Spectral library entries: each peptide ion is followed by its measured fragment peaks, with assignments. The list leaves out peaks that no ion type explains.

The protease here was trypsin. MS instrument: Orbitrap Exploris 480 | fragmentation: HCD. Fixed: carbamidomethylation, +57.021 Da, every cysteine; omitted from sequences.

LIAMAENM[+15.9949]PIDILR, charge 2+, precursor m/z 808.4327
Mz 175.090 Int 11 = internal AM-CO
Mz 175.119 Int 22 = y1
Mz 185.129 Int 7 = internal IA
Mz 199.181 Int 77 = a2
Mz 201.087 Int 6 = internal AE
Mz 203.085 Int 15 = internal AM
Mz 227.175 Int 63 = b2
Mz 262.085 Int 5 = internal NM[+15.9949]
Mz 274.122 Int 11 = internal AMA
Mz 288.203 Int 14 = y2
Mz 298.212 Int 67 = b3
Mz 316.169 Int 6 = internal IAM
Mz 326.171 Int 6 = internal PID
Mz 387.206 Int 13 = internal IAMA
Mz 401.287 Int 20 = y3
Mz 429.253 Int 7 = b4
Mz 516.313 Int 19 = y4
Mz 726.451 Int 100 = y6
Mz 776.433 Int 9 = precursor-CH4SO 2+
Mz 873.486 Int 20 = y7
Mz 890.409 Int 6 = b8
Mz 923.533 Int 20 = y8-CH4SO
Mz 987.530 Int 34 = y8
Mz 1052.575 Int 26 = y9-CH4SO
Mz 1116.572 Int 36 = y9
Mz 1123.611 Int 34 = y10-CH4SO
Mz 1187.609 Int 47 = y10
Mz 1254.653 Int 14 = y11-CH4SO
Mz 1318.651 Int 18 = y11
Mz 1325.689 Int 29 = y12-CH4SO
Mz 1389.688 Int 34 = y12
ID confidence: secure, 99%

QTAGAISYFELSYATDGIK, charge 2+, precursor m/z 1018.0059
Mz 101.071 Int 25 = a1
Mz 120.081 Int 34 = F immonium
Mz 129.102 Int 30 = y1-H2O
Mz 136.076 Int 49 = Y immonium
Mz 147.113 Int 28 = y1
Mz 201.124 Int 22 = internal IS
Mz 230.114 Int 45 = b2
Mz 301.150 Int 22 = b3
Mz 317.218 Int 23 = y3
Mz 341.145 Int 62 = b4-NH3
Mz 411.199 Int 30 = b5-H2O
Mz 412.182 Int 81 = b5-NH3
Mz 429.209 Int 33 = b5
Mz 432.245 Int 31 = y4
Mz 525.268 Int 29 = b6-NH3
Mz 533.294 Int 31 = y5
Mz 604.332 Int 37 = y6
Mz 767.393 Int 25 = y7
Mz 854.425 Int 51 = y8
Mz 967.512 Int 33 = y9
Mz 1009.000 Int 71 = precursor-H2O 2+
Mz 1096.551 Int 39 = y10
Mz 1243.620 Int 62 = y11
Mz 1406.687 Int 46 = y12
Mz 1493.716 Int 100 = y13
Mz 1606.798 Int 30 = y14
ID confidence: secure, 99%